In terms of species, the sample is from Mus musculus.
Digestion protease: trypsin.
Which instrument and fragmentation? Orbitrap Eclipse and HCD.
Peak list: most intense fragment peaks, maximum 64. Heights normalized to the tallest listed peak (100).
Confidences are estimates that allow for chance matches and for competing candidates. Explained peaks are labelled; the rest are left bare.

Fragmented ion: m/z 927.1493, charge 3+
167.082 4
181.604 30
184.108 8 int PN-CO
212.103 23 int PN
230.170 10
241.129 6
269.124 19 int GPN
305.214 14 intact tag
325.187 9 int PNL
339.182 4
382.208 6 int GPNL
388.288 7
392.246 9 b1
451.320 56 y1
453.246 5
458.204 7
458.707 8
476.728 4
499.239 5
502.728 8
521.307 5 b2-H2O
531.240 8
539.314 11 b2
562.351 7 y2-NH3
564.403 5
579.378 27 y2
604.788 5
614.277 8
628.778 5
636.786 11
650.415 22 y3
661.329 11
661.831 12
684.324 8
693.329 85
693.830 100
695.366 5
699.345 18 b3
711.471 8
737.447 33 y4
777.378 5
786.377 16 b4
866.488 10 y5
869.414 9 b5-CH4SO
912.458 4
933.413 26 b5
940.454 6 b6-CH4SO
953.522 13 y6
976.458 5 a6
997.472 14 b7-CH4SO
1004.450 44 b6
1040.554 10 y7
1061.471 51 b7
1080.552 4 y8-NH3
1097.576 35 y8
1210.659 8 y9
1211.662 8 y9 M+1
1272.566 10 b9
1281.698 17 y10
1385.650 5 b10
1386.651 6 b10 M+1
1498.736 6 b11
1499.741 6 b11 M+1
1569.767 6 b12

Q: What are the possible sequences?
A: (tmtpro)-SFC(cam)SM(ox)AGPNLIAIGSSESAQK(tmtpro)
Estimated confidence: near certain